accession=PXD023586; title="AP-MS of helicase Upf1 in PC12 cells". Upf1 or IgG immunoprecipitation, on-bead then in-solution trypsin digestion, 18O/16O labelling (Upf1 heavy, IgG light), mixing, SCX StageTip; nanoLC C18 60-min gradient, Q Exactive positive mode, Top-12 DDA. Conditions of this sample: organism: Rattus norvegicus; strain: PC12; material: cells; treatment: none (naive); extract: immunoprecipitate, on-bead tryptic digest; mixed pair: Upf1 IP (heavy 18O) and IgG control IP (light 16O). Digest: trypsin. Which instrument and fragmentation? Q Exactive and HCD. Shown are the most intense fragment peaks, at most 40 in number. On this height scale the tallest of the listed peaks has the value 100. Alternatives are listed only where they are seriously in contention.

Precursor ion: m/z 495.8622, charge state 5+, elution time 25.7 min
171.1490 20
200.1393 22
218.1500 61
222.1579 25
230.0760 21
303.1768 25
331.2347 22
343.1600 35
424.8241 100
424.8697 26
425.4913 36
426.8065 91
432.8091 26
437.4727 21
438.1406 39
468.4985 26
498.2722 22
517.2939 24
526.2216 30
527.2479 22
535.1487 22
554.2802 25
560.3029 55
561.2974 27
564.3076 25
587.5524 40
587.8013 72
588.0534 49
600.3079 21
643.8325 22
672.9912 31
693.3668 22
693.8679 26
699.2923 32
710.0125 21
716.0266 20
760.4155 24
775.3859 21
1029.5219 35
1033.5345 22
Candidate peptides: {"KPGKEDGN[Deamidated]GVHVVKPGDTVNDIAK": 0.70}
Matched peaks: 200.1393 [y2-H2O], 218.1500 [y2], 331.2347 [y3], 498.2722 [y14+++], 560.3029 [y5], 760.4155 [y7], 1029.5219 [y10]